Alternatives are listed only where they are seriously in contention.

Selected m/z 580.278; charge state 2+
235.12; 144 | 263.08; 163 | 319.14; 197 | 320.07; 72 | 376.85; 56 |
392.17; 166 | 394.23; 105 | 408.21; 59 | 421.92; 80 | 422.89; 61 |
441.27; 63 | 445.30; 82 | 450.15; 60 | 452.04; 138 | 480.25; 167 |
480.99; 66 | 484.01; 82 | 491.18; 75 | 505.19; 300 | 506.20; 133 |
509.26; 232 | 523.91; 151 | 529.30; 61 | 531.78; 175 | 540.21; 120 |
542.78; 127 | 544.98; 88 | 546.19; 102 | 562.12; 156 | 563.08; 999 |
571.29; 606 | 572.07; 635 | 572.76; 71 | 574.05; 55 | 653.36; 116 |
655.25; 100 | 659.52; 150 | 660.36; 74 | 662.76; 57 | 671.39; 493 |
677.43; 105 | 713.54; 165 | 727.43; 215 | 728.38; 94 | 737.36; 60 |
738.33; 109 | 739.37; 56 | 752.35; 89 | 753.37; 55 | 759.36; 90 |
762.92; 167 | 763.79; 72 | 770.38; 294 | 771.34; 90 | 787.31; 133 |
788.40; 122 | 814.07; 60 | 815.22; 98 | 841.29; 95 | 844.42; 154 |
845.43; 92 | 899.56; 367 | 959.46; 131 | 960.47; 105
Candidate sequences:
#1 LSDGPNAWSGR: 0.99
Molecular formula: C49H74N16O17 | Calculated monoisotopic mass: 1158.5418 Da | Explained intensity: 30% | Backbone bonds with an ion: 6 of 10 | Neutral mass: 1158.541 Da
Explained peaks: 319.14 y(3)+ | 394.23 y(7)++ | 480.25 y(9)++ | 505.19 y(4)+ | 506.20 y(4)+ 13C | 523.91 y(10)++ | 571.29 p-H2O++ | 572.07 p-NH3++ | 655.25 b(7)+ | 787.31 y(7)+ | 841.29 b(8)+ | 844.42 y(8)+ | 845.43 y(8)+ 13C | 959.46 y(9)+

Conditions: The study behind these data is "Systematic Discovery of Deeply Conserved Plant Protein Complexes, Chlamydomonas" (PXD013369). The sample derives from Chlamydomonas reinhardtii. Native lysis (liquid N2 grinding, freeze-thaw, NP40 buffer, sonication) or CelLytic PN nuclear extraction; SEC (BioSep-SEC-s4000) or mixed-bed ion exchange (PolyWAX-PolyWAX-PolyCAT); trypsin digestion (SP3 or in solution); C18 desalting; 75 min topspeed CID LC-MS/MS on Orbitrap Fusion or Fusion Lumos. Experimental condition: run type: fraction series; strain: UTEX 2337 (cell wall-less); material: whole cells; extract: nuclear extract (CelLytic PN kit); method: size exclusion fractionation (BioSep-SEC-s4000), Orbitrap Fusion; fraction: 14. Peptides were generated by digestion with trypsin. Fragment masses are of low resolution, good to about 0.5 m/z.